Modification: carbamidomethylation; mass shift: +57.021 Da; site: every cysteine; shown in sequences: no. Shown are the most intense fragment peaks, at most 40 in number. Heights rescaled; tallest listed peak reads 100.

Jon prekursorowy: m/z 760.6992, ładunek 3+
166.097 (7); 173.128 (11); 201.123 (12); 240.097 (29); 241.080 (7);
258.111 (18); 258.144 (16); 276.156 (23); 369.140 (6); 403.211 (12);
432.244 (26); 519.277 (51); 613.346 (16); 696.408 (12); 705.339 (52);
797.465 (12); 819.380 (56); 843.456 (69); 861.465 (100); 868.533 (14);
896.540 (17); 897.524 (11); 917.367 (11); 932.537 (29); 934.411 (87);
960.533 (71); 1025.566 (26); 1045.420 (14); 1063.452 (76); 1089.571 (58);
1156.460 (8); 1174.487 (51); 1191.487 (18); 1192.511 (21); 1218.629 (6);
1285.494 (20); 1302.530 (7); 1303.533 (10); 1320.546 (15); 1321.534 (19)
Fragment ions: y2 (276.16), y4 (432.24), y5 (519.28), y7 (705.34), y8 (819.38), y9 (934.41), y10 (1063.45), y12 (1320.55), b3 (403.21), b5 (613.35), b7 (861.47), b8 (960.53), b9 (1089.57), y2-H2O (258.14), y11-NH3 (1174.49), y12-H2O (1302.53), y12-NH3 (1303.53), b7-CH4SO (797.47), b7-H2O (843.46), a8 (932.54), int(TV-CO) (173.13), int(TV) (201.12)
Suggested sequence: VM[Oxidation]RPLFTVEQEDNGESGVEK - 0.99
Modified residues: oxidation on M2; Theoretical neutral mass: 2279.0740 Da; Precursor neutral mass: 2279.076 Da

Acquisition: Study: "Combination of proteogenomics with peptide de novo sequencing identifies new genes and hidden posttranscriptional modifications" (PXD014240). This one is from Sordaria macrospora. Digestion was done with trypsin.